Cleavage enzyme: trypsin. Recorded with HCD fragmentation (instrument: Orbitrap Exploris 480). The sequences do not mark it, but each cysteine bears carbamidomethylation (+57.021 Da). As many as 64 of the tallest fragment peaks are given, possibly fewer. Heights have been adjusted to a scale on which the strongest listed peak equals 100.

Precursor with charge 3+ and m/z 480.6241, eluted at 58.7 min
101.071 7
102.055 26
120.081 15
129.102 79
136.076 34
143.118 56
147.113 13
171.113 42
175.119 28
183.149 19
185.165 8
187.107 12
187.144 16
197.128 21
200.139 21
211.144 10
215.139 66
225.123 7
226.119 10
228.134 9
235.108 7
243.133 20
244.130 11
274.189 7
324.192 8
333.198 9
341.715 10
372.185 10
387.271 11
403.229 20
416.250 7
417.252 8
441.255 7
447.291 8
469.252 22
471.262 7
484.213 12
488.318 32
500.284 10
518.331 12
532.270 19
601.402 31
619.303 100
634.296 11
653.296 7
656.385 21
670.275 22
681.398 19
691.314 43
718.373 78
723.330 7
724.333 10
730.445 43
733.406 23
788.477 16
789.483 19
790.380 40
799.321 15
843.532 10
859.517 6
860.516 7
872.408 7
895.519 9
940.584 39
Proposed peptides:
1) KGADKPIELTIVR: 99%
Calculated monoisotopic mass: 1438.8508 Da; Matched intensity: 21%; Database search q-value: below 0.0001
Fragment matches:
y6+	730.445
y8+	940.584
y4+	488.318
y5+	601.402
y1+	175.119
immonium E	102.055
y12++	656.385
b3-H2O++	120.081
y3+	387.271
b4+	372.185
b5+	500.284
y7+	843.532
y2+	274.189